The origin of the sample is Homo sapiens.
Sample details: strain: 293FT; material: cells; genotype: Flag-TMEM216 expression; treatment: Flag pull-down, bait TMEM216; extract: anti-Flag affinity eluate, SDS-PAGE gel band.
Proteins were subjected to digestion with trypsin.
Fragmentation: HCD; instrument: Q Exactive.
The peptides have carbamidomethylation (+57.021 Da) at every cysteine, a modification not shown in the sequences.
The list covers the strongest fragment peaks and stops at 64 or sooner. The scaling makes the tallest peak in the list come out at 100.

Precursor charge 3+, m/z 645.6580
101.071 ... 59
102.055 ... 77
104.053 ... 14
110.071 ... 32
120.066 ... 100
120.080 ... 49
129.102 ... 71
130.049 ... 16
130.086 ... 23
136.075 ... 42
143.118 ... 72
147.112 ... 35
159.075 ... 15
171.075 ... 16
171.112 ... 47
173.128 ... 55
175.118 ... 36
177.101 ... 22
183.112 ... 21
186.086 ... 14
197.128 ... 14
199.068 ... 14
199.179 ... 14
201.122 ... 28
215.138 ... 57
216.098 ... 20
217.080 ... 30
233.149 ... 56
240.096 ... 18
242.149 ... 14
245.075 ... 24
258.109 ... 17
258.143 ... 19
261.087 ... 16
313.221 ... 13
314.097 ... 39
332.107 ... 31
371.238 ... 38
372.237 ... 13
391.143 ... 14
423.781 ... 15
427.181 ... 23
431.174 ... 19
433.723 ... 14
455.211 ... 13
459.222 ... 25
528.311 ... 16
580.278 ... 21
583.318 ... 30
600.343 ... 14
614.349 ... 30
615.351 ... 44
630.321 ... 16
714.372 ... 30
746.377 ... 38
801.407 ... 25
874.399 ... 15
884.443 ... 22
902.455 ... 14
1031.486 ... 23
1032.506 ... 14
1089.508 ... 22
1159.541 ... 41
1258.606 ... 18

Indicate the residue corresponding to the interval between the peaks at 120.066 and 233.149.
Here the gap is 113.083, a match for leucine or isoleucine (L/I) with its residue mass of 113.084.

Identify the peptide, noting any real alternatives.
KLASQADSTEQVDDTILT - high

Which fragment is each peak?
y1: 120.066
y1-18: 102.055
Imm-Q: 101.071
y2-18: 215.138
y2: 233.149
b11: 1159.541
DDT-18 internal: 314.097
DDT internal: 332.107
b7: 714.372
b8: 801.407
b10: 1031.486
b9-18: 884.443
b11^2: 580.278
VDDT internal: 431.174
b12: 1258.606
b5: 528.311
b9: 902.455
b3: 313.221

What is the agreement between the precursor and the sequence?
The calculated m/z equals 645.6566; accordingly, the error equals +2.1 ppm.

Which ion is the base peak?
The m/z 120.066 peak is y1, meaning the last residue (T), charge 1+.